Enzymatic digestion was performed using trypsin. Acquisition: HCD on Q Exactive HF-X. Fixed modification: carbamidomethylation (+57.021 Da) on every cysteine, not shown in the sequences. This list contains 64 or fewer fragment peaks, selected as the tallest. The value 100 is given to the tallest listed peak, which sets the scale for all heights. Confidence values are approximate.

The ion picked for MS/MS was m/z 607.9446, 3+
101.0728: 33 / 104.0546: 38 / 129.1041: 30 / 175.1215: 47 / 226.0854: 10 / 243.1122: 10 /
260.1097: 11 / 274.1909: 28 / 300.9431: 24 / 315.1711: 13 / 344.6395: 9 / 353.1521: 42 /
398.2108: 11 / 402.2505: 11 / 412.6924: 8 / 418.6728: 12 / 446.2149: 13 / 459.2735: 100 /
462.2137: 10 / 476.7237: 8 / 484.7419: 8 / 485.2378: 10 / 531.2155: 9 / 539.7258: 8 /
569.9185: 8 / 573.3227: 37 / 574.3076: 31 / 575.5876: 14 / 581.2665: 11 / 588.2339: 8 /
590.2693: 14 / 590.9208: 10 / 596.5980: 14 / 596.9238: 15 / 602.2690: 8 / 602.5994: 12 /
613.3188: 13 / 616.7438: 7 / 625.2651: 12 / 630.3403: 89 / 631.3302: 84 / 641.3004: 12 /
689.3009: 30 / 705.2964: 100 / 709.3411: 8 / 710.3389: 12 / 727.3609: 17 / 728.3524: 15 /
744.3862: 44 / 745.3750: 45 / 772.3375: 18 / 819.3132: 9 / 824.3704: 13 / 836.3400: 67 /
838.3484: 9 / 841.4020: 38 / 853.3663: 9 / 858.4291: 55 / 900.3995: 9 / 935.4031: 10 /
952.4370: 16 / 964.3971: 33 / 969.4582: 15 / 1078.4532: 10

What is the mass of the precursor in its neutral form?
First m/z − 1.00728, then × 3: 1820.812 Da.

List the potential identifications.
KGEM[+15.9949]QDMQNNGNGQVR
Posterior probability: 0.98

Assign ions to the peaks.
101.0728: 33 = imm. Q / 104.0546: 38 = imm. M / 129.1041: 30 = ? / 175.1215: 47 = y1 / 226.0854: 10 = ? / 243.1122: 10 = int. QN /
260.1097: 11 = int. MQ / 274.1909: 28 = y2 / 300.9431: 24 = ? / 315.1711: 13 = b3 / 344.6395: 9 = b6-NH3(2+) / 353.1521: 42 = b6(2+) /
398.2108: 11 = b4-CH4SO / 402.2505: 11 = y3 / 412.6924: 8 = ? / 418.6728: 12 = b7(2+) / 446.2149: 13 = ? / 459.2735: 100 = y4 /
462.2137: 10 = ? / 476.7237: 8 = ? / 484.7419: 8 = ? / 485.2378: 10 = y9-NH3(2+) / 531.2155: 9 = b9-NH3(2+) / 539.7258: 8 = b9(2+) /
569.9185: 8 = ? / 573.3227: 37 = y5 / 574.3076: 31 = ? / 575.5876: 14 = ? / 581.2665: 11 = ? / 588.2339: 8 = b10-NH3(2+) /
590.2693: 14 = b5 / 590.9208: 10 = ? / 596.5980: 14 = ? / 596.9238: 15 = ? / 602.2690: 8 = parent-NH3(3+) / 602.5994: 12 = parent-NH3(3+) isotope /
613.3188: 13 = y6-NH3 / 616.7438: 7 = b11-NH3(2+) / 625.2651: 12 = b11(2+) / 630.3403: 89 = y6 / 631.3302: 84 = ? / 641.3004: 12 = b6-CH4SO /
689.3009: 30 = ? / 705.2964: 100 = b6 / 709.3411: 8 = ? / 710.3389: 12 = ? / 727.3609: 17 = y7-NH3 / 728.3524: 15 = ? /
744.3862: 44 = y7 / 745.3750: 45 = ? / 772.3375: 18 = b7-CH4SO / 819.3132: 9 = b7-NH3 / 824.3704: 13 = ? / 836.3400: 67 = b7 /
838.3484: 9 = ? / 841.4020: 38 = y8-NH3 / 853.3663: 9 = ? / 858.4291: 55 = y8 / 900.3995: 9 = b8-CH4SO / 935.4031: 10 = ? /
952.4370: 16 = ? / 964.3971: 33 = b8 / 969.4582: 15 = y9-NH3 / 1078.4532: 10 = b9

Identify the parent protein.
Large ribosomal subunit assembly factor BipA (typA, A0A2R8A0V0, Carnobacterium divergens), residues 427 to 442; number of other genes with the same peptide: 1.

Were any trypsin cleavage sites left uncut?
Count: 1. Location: after K1.

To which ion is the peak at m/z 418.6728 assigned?
You are looking at b7(2+) at m/z 418.6728, which corresponds to the first 7 residues (KGEMQDM), charge 2+.

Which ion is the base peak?
The m/z 459.2735 peak is y4, meaning the last 4 residues (GQVR), charge 1+.